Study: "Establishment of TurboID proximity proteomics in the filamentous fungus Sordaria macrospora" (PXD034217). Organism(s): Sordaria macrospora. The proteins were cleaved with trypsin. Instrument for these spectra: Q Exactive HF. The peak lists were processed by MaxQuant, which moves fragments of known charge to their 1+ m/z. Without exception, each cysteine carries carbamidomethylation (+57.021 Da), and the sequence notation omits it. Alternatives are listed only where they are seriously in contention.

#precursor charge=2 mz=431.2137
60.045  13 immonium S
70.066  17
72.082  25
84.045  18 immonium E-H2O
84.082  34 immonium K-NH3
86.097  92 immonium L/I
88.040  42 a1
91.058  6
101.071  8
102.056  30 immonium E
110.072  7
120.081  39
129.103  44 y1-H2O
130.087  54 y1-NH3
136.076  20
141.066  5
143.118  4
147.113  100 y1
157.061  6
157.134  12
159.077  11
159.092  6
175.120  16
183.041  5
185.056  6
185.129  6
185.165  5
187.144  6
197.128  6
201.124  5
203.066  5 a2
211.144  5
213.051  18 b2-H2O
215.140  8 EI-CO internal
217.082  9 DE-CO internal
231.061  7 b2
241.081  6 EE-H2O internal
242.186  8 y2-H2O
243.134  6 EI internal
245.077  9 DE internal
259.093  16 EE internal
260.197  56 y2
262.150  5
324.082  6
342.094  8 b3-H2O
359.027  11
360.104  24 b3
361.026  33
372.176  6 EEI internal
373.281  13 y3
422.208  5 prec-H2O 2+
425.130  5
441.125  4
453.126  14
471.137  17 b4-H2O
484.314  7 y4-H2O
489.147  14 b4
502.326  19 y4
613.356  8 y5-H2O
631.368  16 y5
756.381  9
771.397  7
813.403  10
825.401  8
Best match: (fo)-SDEEILK
ID confidence: 80%
Close rivals: S(fo)DEEILK, probability 10%
These differ only in where the modification sits.
Taxon: Sordaria macrospora
Measured neutral mass: 860.413 Da